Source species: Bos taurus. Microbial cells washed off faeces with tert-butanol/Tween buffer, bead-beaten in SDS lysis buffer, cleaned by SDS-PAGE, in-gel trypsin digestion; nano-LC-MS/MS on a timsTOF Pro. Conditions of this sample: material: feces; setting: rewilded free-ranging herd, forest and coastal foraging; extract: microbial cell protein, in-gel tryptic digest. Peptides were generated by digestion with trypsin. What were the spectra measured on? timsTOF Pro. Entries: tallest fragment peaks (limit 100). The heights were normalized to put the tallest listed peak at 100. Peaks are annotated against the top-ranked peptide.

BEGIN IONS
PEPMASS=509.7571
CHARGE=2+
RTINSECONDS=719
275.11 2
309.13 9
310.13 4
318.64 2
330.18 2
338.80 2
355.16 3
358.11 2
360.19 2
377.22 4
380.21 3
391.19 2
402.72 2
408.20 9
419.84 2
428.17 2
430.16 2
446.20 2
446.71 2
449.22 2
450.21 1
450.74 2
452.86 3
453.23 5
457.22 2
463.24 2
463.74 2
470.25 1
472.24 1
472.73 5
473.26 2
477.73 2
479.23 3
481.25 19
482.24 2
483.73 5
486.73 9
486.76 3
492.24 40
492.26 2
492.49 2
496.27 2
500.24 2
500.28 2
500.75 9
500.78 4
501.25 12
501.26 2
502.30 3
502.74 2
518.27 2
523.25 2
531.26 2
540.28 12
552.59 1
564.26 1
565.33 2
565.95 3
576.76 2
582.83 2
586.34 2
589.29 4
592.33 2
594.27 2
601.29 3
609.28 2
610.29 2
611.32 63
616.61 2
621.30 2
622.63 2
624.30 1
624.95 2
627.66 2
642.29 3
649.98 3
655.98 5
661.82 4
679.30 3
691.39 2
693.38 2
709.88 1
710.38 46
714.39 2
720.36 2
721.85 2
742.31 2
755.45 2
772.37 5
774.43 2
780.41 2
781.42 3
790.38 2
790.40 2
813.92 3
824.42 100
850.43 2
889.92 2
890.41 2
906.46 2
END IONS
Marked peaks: 377.22: y3+ +TTR | 540.28: y4+ +Y | 611.32: y5+ +A | 710.38: y6+ +V | 824.42: y7+ +N | 481.25: y8++ +H | 309.13: b3+ +GHN | 408.20: b4+ +V | 479.23: b5+ +A | 642.29: b6+ +Y | 360.19: y3-NH3+ | 523.25: y4-NH3+ | 472.24: y8-H2O++ | 472.73: y8-NH3++ | 624.30: b6-H2O+ | 380.21: a4+ | 500.75: precursor-H2O++ | 501.25: precursor-NH3++
Ranking:
1) GHNVAYTTR [0.99]
Modifications: none; Chemical formula: C43H67N15O14; Calculated monoisotopic mass: 1017.4992 Da; Precursor error: +0.4 ppm; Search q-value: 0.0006; Neutral mass: 1017.500 Da; Peptide ends: one end was not made by the enzyme